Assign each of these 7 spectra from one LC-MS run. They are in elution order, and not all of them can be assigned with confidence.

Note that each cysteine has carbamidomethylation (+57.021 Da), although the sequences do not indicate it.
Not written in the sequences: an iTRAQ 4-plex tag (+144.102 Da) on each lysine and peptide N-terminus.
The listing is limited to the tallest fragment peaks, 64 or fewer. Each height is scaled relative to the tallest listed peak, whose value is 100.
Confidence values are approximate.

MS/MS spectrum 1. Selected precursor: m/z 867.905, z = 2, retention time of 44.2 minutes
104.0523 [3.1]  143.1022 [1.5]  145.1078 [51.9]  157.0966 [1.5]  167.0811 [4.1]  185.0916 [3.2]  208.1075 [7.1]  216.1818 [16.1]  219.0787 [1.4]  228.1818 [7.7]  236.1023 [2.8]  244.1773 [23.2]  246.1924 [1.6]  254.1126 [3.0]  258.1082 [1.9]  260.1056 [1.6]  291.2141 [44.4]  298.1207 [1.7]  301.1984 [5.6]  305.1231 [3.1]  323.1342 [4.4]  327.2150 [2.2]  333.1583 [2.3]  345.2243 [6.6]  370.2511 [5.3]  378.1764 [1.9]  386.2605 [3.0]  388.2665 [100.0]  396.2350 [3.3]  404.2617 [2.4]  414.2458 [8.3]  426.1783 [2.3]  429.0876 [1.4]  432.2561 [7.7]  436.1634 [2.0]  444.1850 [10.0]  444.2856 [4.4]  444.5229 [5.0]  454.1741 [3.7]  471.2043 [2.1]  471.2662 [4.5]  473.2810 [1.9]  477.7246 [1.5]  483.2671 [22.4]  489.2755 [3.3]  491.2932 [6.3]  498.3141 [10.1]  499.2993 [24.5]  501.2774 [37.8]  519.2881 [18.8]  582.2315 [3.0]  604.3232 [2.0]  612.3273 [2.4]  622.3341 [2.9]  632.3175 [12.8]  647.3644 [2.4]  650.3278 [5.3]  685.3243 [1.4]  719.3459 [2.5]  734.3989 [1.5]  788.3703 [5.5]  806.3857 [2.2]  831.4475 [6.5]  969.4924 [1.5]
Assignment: VTSSMSS[Phospho]PSMQPK
Confidence in the match: 75%
Alternatives: VTSSMS[Phospho]SPSMQPK (confidence 25%)
Too few site-determining ions to place the modification firmly.
Annotated peaks (best match): y1 = 291.2141 | y2 = 388.2665 | y4 = 647.3644 | y5 = 734.3989 | y6 = 831.4475 | b1 = 244.1773 | b2 = 345.2243 | b3 = 432.2561 | b4 = 519.2881 | b5 = 650.3278 | y3-H2O = 498.3141 | y3-NH3 = 499.2993 | b2-H2O = 327.2150 | b3-H2O = 414.2458 | b4-H2O = 501.2774 | b5-H2O = 632.3175 | b6-H2O = 719.3459 | b7-H3PO4 = 806.3857 | a1 = 216.1818 | a3 = 404.2617 | a4 = 491.2932 | a5 = 622.3341 | internal PS-CO = 157.0966 | internal PS-H2O = 167.0811 | internal PS = 185.0916 | internal SM = 219.0787 | internal MQ = 260.1056 | M immonium = 104.0523 | whole tag = 145.1078

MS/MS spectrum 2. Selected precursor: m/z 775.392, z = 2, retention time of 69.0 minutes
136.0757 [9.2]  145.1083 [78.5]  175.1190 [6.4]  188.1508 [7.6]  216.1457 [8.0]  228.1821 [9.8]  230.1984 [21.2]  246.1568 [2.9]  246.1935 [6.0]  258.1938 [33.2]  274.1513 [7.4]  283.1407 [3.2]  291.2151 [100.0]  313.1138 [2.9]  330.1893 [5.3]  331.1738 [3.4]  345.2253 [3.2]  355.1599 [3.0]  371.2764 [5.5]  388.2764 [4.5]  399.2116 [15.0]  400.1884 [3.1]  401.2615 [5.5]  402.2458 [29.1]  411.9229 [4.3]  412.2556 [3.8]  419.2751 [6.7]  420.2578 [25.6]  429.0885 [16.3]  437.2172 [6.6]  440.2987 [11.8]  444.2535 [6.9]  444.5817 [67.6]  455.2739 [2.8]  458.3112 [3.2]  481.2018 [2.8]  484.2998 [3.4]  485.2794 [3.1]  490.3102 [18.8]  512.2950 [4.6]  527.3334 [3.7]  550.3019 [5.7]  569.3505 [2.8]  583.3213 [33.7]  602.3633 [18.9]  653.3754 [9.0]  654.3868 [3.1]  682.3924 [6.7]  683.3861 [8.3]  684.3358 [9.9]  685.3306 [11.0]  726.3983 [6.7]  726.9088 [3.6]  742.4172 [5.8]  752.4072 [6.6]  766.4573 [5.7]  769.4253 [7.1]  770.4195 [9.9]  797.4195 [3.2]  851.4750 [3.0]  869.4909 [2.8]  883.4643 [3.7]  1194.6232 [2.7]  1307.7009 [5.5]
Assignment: LIS[Phospho]ENSVYEK
Confidence in the match: 99%
Annotated peaks: y1 = 291.2151 | y2 = 420.2578 | y3 = 583.3213 | y4 = 682.3924 | y5 = 769.4253 | y6 = 883.4643 | b1 = 258.1938 | b2 = 371.2764 | y2-H2O = 402.2458 | y9-H3PO4 = 1194.6232 | b3-H3PO4 = 440.2987 | b5-H3PO4 = 683.3861 | b6-H3PO4 = 770.4195 | b7-H3PO4 = 869.4909 | a1 = 230.1984 | precursor-H3PO4^2+ = 726.3983 | Y immonium = 136.0757 | whole tag = 145.1083

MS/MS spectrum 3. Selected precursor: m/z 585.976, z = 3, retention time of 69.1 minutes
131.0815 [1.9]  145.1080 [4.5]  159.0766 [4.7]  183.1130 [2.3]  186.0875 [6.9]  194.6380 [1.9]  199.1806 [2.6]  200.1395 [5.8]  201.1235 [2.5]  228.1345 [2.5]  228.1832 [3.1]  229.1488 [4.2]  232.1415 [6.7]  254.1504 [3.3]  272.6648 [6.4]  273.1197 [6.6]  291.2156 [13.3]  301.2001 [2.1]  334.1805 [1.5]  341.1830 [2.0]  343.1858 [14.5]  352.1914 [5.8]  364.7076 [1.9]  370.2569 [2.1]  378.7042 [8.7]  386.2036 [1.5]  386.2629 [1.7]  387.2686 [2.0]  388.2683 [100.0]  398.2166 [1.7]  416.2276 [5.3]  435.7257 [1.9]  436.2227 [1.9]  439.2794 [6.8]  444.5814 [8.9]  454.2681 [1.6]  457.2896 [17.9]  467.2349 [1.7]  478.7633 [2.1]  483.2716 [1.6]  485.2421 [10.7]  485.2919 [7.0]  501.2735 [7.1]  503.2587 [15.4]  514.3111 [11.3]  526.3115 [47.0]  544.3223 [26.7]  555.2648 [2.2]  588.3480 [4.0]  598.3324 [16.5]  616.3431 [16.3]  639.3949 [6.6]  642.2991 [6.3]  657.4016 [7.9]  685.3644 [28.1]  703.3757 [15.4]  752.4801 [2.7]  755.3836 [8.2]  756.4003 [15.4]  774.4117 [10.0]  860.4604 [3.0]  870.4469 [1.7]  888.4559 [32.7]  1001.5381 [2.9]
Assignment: SPSSLSANIISS[Phospho]PK
Confidence in the match: 99%
Annotated peaks: y1 = 291.2156 | y2 = 388.2683 | y2^2+ = 194.6380 | y3 = 555.2648 | y4 = 642.2991 | y5 = 755.3836 | b1 = 232.1415 | b3 = 416.2276 | b4 = 503.2587 | b5 = 616.3431 | b6 = 703.3757 | b7 = 774.4117 | b8 = 888.4559 | b9 = 1001.5381 | y2-H2O = 370.2569 | y3-H3PO4 = 457.2896 | y3-H3PO4^2+ = 229.1488 | y4-H3PO4 = 544.3223 | y4-H3PO4^2+ = 272.6648 | y5-H3PO4 = 657.4016 | b3-H2O = 398.2166 | b5-H2O = 598.3324 | b6-H2O = 685.3644 | b7-H2O = 756.4003 | b8-H2O = 870.4469 | a2 = 301.2001 | a5 = 588.3480 | a8 = 860.4604 | internal SA-CO = 131.0815 | internal SA = 159.0766 | internal SL-H2O = 183.1130 | internal AN = 186.0875 | internal NI-CO = 200.1395 | internal SL = 201.1235 | internal NI = 228.1345 | internal SAN = 273.1197 | internal LSAN = 386.2036 | whole tag = 145.1080

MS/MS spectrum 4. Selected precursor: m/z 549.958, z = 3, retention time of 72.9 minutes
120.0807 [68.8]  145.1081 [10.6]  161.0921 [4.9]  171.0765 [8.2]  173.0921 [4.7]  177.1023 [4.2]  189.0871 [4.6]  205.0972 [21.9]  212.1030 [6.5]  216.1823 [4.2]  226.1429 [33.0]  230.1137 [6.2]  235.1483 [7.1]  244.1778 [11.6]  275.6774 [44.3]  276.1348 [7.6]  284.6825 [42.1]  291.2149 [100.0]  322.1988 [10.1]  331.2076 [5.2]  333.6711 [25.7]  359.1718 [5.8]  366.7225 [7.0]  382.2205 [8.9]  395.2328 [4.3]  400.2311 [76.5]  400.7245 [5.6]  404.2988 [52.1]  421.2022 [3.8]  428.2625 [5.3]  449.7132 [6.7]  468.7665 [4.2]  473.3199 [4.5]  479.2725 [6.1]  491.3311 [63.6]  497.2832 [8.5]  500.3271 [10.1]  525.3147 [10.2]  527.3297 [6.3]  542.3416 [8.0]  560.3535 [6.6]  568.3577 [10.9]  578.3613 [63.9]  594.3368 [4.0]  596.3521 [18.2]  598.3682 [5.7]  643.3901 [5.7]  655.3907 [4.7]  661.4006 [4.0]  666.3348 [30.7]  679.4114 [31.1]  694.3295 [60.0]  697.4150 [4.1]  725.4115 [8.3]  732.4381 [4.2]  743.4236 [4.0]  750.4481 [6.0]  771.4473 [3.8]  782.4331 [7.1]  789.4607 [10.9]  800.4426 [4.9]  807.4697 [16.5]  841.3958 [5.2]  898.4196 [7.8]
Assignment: VSS[Phospho]PVFGATSSIK
Confidence in the match: 95%
Annotated peaks: y1 = 291.2149 | y2 = 404.2988 | y3 = 491.3311 | y4 = 578.3613 | y5 = 679.4114 | y6 = 750.4481 | y7 = 807.4697 | b1 = 244.1778 | b2 = 331.2076 | b5 = 694.3295 | b6 = 841.3958 | b7 = 898.4196 | y3-H2O = 473.3199 | y4-H2O = 560.3535 | y5-H2O = 661.4006 | y6-H2O = 732.4381 | y6-H2O^2+ = 366.7225 | y7-H2O = 789.4607 | y7-H2O^2+ = 395.2328 | y8-H2O^2+ = 468.7665 | b3-H3PO4 = 400.2311 | b4-H3PO4 = 497.2832 | b5-H3PO4 = 596.3521 | b6-H3PO4 = 743.4236 | b7-H3PO4 = 800.4426 | a1 = 216.1823 | a5 = 666.3348 | internal TS-CO = 161.0921 | internal TS-H2O = 171.0765 | internal AT = 173.0921 | internal FG-CO = 177.1023 | internal TS = 189.0871 | internal FG = 205.0972 | internal GAT-H2O = 212.1030 | internal GAT = 230.1137 | internal FGA = 276.1348 | F immonium = 120.0807 | whole tag = 145.1081

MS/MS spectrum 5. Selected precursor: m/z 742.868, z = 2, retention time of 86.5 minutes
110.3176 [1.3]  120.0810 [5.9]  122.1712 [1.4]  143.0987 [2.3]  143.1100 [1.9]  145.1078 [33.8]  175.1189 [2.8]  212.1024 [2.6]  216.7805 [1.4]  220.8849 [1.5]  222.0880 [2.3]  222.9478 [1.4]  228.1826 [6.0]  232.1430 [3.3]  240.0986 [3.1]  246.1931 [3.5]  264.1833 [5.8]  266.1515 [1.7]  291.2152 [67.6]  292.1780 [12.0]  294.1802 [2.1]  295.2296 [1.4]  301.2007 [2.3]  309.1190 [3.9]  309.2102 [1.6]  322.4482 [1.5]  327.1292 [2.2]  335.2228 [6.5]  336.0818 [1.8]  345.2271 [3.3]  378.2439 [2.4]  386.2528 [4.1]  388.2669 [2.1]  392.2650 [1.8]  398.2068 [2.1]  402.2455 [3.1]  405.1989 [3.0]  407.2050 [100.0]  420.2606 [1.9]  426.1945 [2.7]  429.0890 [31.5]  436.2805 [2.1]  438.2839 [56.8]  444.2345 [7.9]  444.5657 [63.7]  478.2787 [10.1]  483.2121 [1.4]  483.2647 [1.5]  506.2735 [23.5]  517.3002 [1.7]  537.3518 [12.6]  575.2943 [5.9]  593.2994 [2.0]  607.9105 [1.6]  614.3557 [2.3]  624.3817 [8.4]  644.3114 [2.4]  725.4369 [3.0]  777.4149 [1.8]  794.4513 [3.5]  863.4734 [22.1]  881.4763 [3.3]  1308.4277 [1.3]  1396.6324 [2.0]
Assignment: FDVSS[Phospho]TSVFK
Confidence in the match: 70%
Alternatives: FDVS[Phospho]STSVFK (confidence 25%)
Too few site-determining ions to place the modification firmly.
Annotated peaks (best match): y1 = 291.2152 | y2 = 438.2839 | y3 = 537.3518 | y4 = 624.3817 | y5 = 725.4369 | b1 = 292.1780 | b2 = 407.2050 | b3 = 506.2735 | y6-H3PO4 = 794.4513 | b4-H2O = 575.2943 | a1 = 264.1833 | a3 = 478.2787 | F immonium = 120.0810 | whole tag = 145.1078

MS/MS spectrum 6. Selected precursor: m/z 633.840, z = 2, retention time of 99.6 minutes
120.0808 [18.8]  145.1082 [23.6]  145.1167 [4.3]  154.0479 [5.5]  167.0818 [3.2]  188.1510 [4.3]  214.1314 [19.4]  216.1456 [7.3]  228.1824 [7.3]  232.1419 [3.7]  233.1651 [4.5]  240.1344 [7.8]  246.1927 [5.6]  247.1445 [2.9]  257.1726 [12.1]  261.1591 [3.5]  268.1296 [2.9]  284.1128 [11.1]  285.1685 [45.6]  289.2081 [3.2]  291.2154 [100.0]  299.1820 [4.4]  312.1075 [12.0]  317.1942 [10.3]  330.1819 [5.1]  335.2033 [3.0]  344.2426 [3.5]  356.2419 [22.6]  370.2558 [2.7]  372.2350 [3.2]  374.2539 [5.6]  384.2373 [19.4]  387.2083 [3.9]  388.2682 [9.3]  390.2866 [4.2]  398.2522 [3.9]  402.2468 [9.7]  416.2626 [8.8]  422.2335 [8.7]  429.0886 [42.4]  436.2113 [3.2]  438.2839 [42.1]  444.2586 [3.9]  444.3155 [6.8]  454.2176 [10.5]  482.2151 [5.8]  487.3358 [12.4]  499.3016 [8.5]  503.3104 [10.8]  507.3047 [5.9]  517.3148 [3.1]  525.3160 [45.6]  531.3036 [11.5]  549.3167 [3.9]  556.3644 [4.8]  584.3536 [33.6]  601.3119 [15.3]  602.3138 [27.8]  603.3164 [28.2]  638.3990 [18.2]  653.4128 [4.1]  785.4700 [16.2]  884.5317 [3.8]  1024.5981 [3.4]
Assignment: S[Phospho]AVFLSFK
Confidence in the match: 99%
Annotated peaks: y1 = 291.2154 | y2 = 438.2839 | y3 = 525.3160 | y4 = 638.3990 | y5 = 785.4700 | y6 = 884.5317 | b1 = 312.1075 | b3 = 482.2151 | y3-H2O = 507.3047 | b2-H3PO4 = 285.1685 | b3-H3PO4 = 384.2373 | b4-H3PO4 = 531.3036 | a1 = 284.1128 | a3 = 454.2176 | internal FL-CO = 233.1651 | internal VF = 247.1445 | internal FL = 261.1591 | F immonium = 120.0808 | whole tag = 145.1082

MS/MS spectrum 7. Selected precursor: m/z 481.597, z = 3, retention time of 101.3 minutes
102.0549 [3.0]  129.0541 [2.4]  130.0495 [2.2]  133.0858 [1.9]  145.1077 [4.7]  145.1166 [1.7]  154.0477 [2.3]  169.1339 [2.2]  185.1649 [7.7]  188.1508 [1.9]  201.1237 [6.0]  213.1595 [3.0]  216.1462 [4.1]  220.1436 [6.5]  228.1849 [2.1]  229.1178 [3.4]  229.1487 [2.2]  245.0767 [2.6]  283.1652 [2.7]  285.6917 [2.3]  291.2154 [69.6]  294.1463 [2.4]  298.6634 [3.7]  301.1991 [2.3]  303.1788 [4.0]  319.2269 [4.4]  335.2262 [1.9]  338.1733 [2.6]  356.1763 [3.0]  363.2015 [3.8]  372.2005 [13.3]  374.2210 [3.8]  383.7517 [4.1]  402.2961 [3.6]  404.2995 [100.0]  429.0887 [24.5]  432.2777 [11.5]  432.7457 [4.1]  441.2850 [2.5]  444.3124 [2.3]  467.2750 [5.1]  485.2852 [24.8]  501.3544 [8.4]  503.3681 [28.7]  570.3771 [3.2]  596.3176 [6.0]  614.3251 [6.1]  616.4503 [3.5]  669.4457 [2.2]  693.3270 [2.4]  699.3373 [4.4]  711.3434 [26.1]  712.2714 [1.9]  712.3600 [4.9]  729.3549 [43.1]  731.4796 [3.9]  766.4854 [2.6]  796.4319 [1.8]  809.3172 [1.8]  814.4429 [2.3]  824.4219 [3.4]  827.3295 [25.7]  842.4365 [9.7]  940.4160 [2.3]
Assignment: ASS[Phospho]LEDLVLK
Confidence in the match: 98%
Annotated peaks: y1 = 291.2154 | y2 = 404.2995 | y3 = 503.3681 | y4 = 616.4503 | y5 = 731.4796 | y9^2+ = 614.3251 | b1 = 216.1462 | b2 = 303.1788 | b6 = 827.3295 | b7 = 940.4160 | b3-H3PO4 = 372.2005 | b4-H3PO4 = 485.2852 | b6-H3PO4 = 729.3549 | b6-H2O = 809.3172 | b7-H3PO4 = 842.4365 | a1 = 188.1508 | internal LV-CO = 185.1649 | internal DL-CO = 201.1237 | internal LV = 213.1595 | internal DL = 229.1178 | internal ED = 245.0767 | E immonium = 102.0549

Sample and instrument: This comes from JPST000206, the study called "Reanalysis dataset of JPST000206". The material is from Homo sapiens. The protein sample was treated with trypsin for digestion. Instrument | LTQ Orbitrap Velos.